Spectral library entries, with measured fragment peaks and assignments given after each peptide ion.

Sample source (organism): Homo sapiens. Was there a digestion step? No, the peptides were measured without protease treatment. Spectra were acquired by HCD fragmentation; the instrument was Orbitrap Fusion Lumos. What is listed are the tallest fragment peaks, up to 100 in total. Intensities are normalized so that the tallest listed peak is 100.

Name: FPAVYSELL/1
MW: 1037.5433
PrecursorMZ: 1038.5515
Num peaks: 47
112.735 5
120.081 8 imm. F
136.062 7
136.076 13 imm. Y
144.055 7
152.057 7
159.919 7
165.277 9
169.097 50
171.413 6
178.217 15
216.572 7
217.082 8
217.133 23 a2
239.989 7
245.128 44 b2
245.186 7 y2
258.169 7
262.155 8
263.139 8
268.165 86 PAV internal
273.594 7
314.009 7
316.165 100 b3
330.166 20 SEL internal
332.160 10
362.134 14 YSE-H2O internal
380.145 19 YSE internal
387.239 64 a4
403.235 21
415.233 53 b4
431.228 35 PAVY internal
479.226 12
483.294 9
493.229 15 YSEL internal
499.255 12
533.275 12
548.030 9
550.303 24 a5
578.299 14 b5
629.293 14
641.915 8
647.311 13
760.388 11
776.362 15 b7-H2O
794.376 16 b7
907.451 10 b8
Conf.: 99%

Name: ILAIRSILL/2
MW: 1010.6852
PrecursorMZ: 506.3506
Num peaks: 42
120.081 2
129.102 1
132.102 6 y1
133.065 1
133.086 2
147.065 2
149.045 1
173.128 2 SI-CO internal
178.213 1
178.220 1
189.048 1
193.049 100
196.749 1
199.181 20 a2
201.123 1 SI internal
219.134 7
227.175 9 b2
237.076 2
243.134 1
279.171 1
298.213 1 b3
325.128 2
419.996 1
485.288 1
489.139 2
539.403 1 a5
567.398 3 b5
601.403 2 y5
652.481 1
654.431 2 b6
669.349 1
672.440 1
680.481 4
714.488 5 y6
765.571 1
767.513 1 b7
785.439 1
785.524 42 y7
793.567 8
862.579 1
880.598 3 b8
898.610 9 y8
Conf.: 90%

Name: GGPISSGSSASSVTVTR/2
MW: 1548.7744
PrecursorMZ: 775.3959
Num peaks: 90
115.087 2
116.835 1
126.505 2
127.087 3 GP-CO internal
129.102 3
132.066 1
136.175 3
136.182 1
136.287 2
155.082 3 GP internal
171.076 1
175.119 4 y1
183.149 33 PI-CO internal
211.144 4 PI internal
212.103 29 b3
229.118 5
240.171 3
254.114 1
264.098 3
268.166 1 GPI internal
276.167 5 y2
280.166 2 PIS-H2O internal
281.124 3
286.140 1
288.119 2
297.192 29 a4
298.176 5 PIS internal
299.135 2
321.193 1
325.187 7 b4
339.203 1
349.187 5
351.130 4
357.177 2
366.214 1
367.197 2
368.157 2
375.234 2 y3
384.224 7 a5
394.209 3 b5-H2O
412.219 6 b5
436.219 4
463.230 1
464.216 1
471.258 2 a6
476.283 8 y4
481.241 2 b6-H2O
499.251 2 b6
520.253 1
528.281 1 a7
530.236 1
538.264 1 b7-H2O
556.274 1 b7
575.351 3 y5
597.815 1
607.285 1
625.295 1 b8-H2O
643.306 1 b8
662.383 6 y6
700.361 1
709.368 3 y15-H2O^2+
718.374 7 y15^2+
749.416 15 y7
762.382 1
765.355 1
766.393 1 precursor-H2O^2+
783.364 1 b10-H2O
799.375 1
820.453 15 y8
861.174 1
887.946 1
907.485 21 y9
919.946 1
937.976 1
941.125 1
941.452 1
947.130 1
985.466 1
994.517 20 y10
1033.531 3 y11-H2O
1051.538 47 y11
1102.545 1
1120.561 4 y12-H2O
1138.570 60 y12
1171.571 2
1189.581 6
1195.592 1
1207.591 11 y13-H2O
1225.603 100 y13
1338.685 6 y14
Conf.: 99%

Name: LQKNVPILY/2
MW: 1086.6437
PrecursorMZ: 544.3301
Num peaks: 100
115.087 7
120.081 15
129.102 14
131.118 16
136.076 33 imm. Y
165.054 29
166.086 10
178.213 5
178.222 5
182.081 83 y1
183.149 26 PI-CO internal
186.123 5 NV-CO internal
197.129 3 VP internal
199.181 4
201.124 3
209.092 3
211.144 24 PI internal
213.086 4
214.119 6 NV internal
216.123 5
225.123 9 b2-NH3
227.103 7
242.150 23 b2
245.186 4
249.160 6
282.110 5
291.174 5
295.165 77 y2
299.204 4
300.082 6
312.216 5
318.198 3
324.228 17 PIL internal
326.710 55
332.194 4 b6-NH3^2+
334.727 4
340.708 31 b6^2+
342.130 11
342.214 12 KNV internal
347.716 6
370.245 6 b3
374.739 11
383.253 34
388.099 5
389.239 4
397.249 25 b7^2+
404.258 7
415.145 4
421.132 3
422.276 4
431.281 6
439.794 17
453.279 4
453.792 8 b8^2+
455.298 6
460.279 5
462.237 3
467.262 4 b4-NH3
470.273 5 QKNV internal
473.290 3
484.286 13 b4
498.267 8
500.304 34
505.303 25 y4
535.324 4 precursor-H2O^2+
537.340 3
538.335 8
552.350 30
555.362 12 a5
565.344 3 b5-H2O
566.330 9 b5-NH3
566.372 4
580.382 6
581.340 9
583.356 54 b5
604.372 4 y5
637.442 3
651.420 25
663.382 5 b6-NH3
665.435 16
679.416 3
680.411 14 b6
693.468 4
694.423 11
696.439 17
708.404 9
748.474 6
765.501 21 a7
776.465 20 b7-NH3
786.429 5
793.494 100 b7
807.509 8
821.485 4
846.508 31 y7
857.500 3
878.580 7 a8
906.578 22 b8
974.560 4 y8
975.569 4 y8 iso1
1064.514 3
Conf.: 99%

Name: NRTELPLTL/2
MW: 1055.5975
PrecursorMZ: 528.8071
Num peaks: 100
110.071 2
120.081 16
123.117 3
129.102 8
131.081 2
132.102 17 y1
136.076 4
166.086 2
171.113 2
173.128 4
178.213 4
178.222 2
183.149 8 LP-CO internal
184.073 2
187.144 7
197.128 2
201.123 7
202.107 2
211.144 7 LP internal
212.103 3
215.139 12 y2-H2O
216.123 3
223.108 2
224.103 2
227.139 2
228.123 2
229.118 3
233.150 41 y2
233.163 2
242.115 2
243.133 2 EL internal
245.150 5
246.134 2
253.118 2
254.125 2 b2-NH3
258.145 2
260.197 2
279.171 2
285.181 4
292.164 2
294.182 4 PLT-H2O internal
312.191 9 PLT internal
327.228 5
333.207 2
334.728 3
342.199 2
356.193 27 b6^2+
359.171 2
387.203 3
406.718 6
407.179 3
425.277 12 y4-H2O
436.158 2
440.256 3
441.757 3
443.287 6 y4
449.260 2
450.271 20
454.754 3
463.227 2
463.260 8 b8^2+
473.250 2 a4
473.592 2
482.770 2
485.286 3
496.798 2
501.242 21 b4
505.248 2
519.802 15 precursor-H2O^2+
541.370 4
576.314 3
586.331 6 a5
597.299 2 b5-NH3
602.350 2
613.376 3
614.326 100 b5
633.244 2
645.393 2
682.393 2
688.440 5
697.360 2
711.373 3 b6
715.436 2
716.438 3
740.390 2
758.478 3
777.388 8
796.468 32 a7
802.480 7
807.431 2 b7-NH3
821.710 2
824.463 84 b7
828.524 2
857.545 2
881.485 5
899.531 7
907.502 10 b8-H2O
924.463 4
925.517 15 b8
1055.644 5
Conf.: 99%